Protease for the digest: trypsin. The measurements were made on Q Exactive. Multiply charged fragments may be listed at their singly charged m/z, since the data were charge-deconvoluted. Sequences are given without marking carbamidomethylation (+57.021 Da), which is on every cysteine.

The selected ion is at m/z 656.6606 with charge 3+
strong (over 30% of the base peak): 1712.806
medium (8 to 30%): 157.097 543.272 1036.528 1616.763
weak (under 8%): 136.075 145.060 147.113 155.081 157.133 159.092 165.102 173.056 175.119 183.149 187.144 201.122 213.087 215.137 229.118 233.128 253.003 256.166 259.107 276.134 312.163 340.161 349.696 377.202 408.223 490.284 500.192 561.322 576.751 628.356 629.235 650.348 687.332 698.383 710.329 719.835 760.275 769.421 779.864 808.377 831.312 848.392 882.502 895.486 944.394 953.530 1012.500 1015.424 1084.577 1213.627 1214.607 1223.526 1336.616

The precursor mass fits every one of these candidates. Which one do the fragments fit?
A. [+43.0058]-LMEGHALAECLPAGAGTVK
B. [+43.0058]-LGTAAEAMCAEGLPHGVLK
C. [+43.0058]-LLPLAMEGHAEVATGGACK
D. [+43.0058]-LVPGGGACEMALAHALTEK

Answer: D, [+43.0058]-LVPGGGACEMALAHALTEK.

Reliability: 90%
Peaks accounted for: 147.113 (y1), 155.081 (internal PG), 157.097 (b1), 187.144 (internal LT-28), 215.137 (internal LT), 256.166 (b2), 340.161 (internal PGGGA), 349.696 (y6^2), 377.202 (y3), 490.284 (y4), 500.192 (internal PGGGAC), 561.322 (y5), 687.332 (y12^2), 698.383 (y6), 769.421 (y7), 779.864 (y15^2), 808.377 (y16^2), 848.392 (y17-17^2), 882.502 (y8), 953.530 (y9), 1015.424 (b10), 1084.577 (y10), 1213.627 (y11), 1712.806 (y17)